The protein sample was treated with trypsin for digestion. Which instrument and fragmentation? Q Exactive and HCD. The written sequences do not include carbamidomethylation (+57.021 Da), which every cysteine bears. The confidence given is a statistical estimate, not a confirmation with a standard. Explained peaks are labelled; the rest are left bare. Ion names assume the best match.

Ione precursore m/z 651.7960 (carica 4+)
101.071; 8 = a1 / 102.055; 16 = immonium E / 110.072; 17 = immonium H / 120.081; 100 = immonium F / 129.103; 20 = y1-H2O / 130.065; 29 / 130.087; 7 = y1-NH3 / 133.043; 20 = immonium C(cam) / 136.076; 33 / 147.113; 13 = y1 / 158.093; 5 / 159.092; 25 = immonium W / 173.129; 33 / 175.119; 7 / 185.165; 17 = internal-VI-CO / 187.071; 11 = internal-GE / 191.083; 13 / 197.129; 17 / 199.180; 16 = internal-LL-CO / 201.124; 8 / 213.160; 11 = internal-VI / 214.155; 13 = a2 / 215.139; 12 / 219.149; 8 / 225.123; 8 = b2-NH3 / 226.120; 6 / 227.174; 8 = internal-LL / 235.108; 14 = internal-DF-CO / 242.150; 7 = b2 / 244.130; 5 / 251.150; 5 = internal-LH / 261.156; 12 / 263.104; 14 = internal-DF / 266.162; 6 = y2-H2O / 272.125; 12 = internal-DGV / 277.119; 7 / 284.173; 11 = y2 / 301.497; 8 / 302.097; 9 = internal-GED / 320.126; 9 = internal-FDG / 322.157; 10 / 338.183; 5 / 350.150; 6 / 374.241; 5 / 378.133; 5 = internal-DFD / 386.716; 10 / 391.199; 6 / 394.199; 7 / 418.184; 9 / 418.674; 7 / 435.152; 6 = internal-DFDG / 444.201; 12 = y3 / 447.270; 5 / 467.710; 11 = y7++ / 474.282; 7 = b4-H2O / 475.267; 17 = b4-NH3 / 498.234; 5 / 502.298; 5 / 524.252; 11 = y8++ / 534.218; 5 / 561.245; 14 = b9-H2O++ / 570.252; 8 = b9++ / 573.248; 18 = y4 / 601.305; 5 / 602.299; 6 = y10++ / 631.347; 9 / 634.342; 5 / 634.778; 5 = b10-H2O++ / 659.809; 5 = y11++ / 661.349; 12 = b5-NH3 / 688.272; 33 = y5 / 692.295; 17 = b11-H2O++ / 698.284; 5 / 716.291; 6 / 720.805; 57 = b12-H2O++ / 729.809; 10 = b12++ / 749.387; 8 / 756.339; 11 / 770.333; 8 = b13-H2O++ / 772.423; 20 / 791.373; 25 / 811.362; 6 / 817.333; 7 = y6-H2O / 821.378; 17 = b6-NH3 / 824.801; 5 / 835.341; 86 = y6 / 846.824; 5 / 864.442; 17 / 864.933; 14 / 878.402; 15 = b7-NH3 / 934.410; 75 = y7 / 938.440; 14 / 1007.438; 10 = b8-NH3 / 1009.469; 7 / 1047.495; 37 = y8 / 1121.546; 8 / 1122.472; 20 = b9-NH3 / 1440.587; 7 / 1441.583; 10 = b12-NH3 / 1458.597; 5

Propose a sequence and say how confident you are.
QLLHWCGEDFDGVIVFDECHK (confident)

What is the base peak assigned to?
mz=120.081; ion=immonium F; description=the immonium ion of phenylalanine

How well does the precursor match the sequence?
Theory gives m/z 651.7966; the error is then -0.9 ppm.

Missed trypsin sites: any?
Count: 0.